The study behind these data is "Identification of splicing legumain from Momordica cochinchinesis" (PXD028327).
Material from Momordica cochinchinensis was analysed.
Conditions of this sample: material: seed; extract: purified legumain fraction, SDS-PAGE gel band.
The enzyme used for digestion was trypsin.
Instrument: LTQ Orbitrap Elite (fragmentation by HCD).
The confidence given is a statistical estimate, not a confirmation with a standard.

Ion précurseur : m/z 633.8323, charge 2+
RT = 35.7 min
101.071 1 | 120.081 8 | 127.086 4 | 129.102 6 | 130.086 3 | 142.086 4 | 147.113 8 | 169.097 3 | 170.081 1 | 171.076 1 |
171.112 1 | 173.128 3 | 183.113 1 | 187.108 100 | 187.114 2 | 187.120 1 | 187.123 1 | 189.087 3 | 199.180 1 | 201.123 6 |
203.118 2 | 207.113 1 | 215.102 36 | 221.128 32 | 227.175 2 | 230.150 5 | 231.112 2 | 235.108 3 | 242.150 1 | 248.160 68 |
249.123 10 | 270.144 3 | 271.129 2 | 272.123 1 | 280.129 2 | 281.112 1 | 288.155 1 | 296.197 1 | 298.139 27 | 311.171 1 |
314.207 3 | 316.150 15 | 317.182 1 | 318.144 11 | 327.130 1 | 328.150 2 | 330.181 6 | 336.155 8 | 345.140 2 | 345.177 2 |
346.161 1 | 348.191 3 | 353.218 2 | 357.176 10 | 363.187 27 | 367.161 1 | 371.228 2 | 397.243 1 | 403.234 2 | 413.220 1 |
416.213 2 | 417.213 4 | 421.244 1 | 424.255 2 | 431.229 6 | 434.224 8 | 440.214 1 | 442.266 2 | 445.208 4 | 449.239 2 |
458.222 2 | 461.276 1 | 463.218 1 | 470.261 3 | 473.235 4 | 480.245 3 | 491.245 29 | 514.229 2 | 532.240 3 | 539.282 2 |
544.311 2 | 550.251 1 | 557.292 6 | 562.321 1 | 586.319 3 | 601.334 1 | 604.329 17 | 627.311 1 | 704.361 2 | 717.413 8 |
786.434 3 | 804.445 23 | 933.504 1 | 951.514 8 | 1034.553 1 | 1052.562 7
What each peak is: Imm-F at 120.081, y1-H2O at 129.102, y1-NH3 at 130.086, y1 at 147.113, internal-LG at 171.112, internal-VT-CO at 173.128, internal-VT-H2O at 183.113, a2 at 187.108, internal-LL-CO at 199.180, internal-VT at 201.123, internal-FS-CO at 207.113, b2 at 215.102, internal-TF-CO at 221.128, internal-LL at 227.175, y2-H2O at 230.150, internal-TF-H2O at 231.112, internal-FS at 235.108, internal-LGA at 242.150, y2 at 248.160, internal-TF at 249.123, a3 at 288.155, internal-SLL-H2O at 296.197, b3-H2O at 298.139, internal-SLL at 314.207, b3 at 316.150, internal-TFS-H2O at 318.144, internal-VTF-H2O at 330.181, internal-TFS at 336.155, internal-GAN(deam)T at 345.140, y3-H2O at 345.177, y3-NH3 at 346.161, internal-VTF at 348.191, internal-LGAN(deam) at 357.176, y3 at 363.187, internal-SLLG at 371.228, y4-H2O at 416.213, y4 at 434.224, b4-H2O at 445.208, internal-TFSL at 449.239, internal-FSLL at 461.276, b4 at 463.218, y5-H2O at 473.235, y5 at 491.245, b5-H2O at 532.240, b5 at 550.251, y6-H2O at 586.319, y6 at 604.329, y7 at 717.413, y8-H2O at 786.434, y8 at 804.445, y9-H2O at 933.504, y9 at 951.514, y10-H2O at 1034.553, y10 at 1052.562
ID: DVTFSLLGAN(deam)TK
Certainty: 0.99
Modified residues: deamidation on N10 | Precursor mass error: -0.2 ppm | Explained intensity: 86% | Protein: Ribosome-inactivating protein momorcochin-S (P20655) | Location: 1-12